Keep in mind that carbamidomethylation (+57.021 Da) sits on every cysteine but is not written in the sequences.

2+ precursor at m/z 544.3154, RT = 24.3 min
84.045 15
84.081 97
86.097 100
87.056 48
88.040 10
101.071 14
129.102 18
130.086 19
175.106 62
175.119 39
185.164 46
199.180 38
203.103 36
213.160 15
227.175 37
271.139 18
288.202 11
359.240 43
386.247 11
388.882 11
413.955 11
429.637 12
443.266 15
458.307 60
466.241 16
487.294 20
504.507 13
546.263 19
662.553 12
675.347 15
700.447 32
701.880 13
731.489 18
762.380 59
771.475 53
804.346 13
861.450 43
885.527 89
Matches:
1. TTNAK[GG]VALR (confident)
Formula: C45H82N16O15
Precursor error: +1.6 ppm
Matched intensity: 50%
Backbone bonds with an ion: 7 of 8
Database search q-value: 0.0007
Protein match: Acetyl-CoA carboxylase 1 (Acaca, Q5SWU9)
Location: 1071-1079
Observed mass: 1086.616 Da
Peak assignments:
m/z 86.10: imm(L/I)
m/z 87.06: imm(N)
m/z 175.11: a2
m/z 175.12: y1
m/z 203.10: b2
m/z 288.20: y2
m/z 359.24: y3
m/z 386.25: y6++
m/z 443.27: y7++
m/z 458.31: y4
m/z 700.45: y5
m/z 771.48: y6
m/z 885.53: y7

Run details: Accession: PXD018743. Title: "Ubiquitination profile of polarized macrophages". Sample species: Mus musculus. Experimental condition: material: macrophages; treatment: vehicle (PBS); extract: K-ε-GG ubiquitin remnant peptide enrichment. The peptides come from proteins digested with trypsin. These are HCD spectra acquired on Q Exactive.